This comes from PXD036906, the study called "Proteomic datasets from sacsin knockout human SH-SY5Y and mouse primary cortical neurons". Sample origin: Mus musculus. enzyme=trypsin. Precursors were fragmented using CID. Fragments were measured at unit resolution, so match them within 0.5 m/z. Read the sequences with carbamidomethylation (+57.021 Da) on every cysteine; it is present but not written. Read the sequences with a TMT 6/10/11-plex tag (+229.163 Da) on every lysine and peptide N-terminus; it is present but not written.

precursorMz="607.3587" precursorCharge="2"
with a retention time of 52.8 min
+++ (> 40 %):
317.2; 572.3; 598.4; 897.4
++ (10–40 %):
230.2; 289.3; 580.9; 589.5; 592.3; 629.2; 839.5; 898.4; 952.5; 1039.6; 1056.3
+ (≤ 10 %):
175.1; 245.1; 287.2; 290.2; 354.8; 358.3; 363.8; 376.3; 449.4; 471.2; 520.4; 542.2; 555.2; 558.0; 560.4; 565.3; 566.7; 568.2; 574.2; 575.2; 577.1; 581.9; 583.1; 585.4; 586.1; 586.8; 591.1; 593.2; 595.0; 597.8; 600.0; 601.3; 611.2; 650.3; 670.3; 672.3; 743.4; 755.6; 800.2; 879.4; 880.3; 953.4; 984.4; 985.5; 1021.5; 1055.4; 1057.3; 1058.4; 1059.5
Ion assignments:
ion	m/z
y_1	175.1
y_5	585.4
y_6	672.3
y_7	743.4
y_9	897.4
y_9++	449.4
b_1	317.2
b_4	542.2
b_5	629.2
b_7	839.5
b_8	952.5
b_9	1039.6
y_2-NH3	245.1
y_5-NH3	568.2
y_9-H2O	879.4
b_5-H2O	611.2
b_9-H2O	1021.5
a_1	289.3
a_5	601.3
precursor-H2O++	598.4
y_9 13C	898.4
b_8 13C	953.4
Leading candidate: SPGASPLLSR [99%]
Chemical formula: C50[13C]4H93N14[15N]O16
Precursor mass error: -0.1 ppm
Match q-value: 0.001
Order not shown by the fragments: P2-G3, P6-L7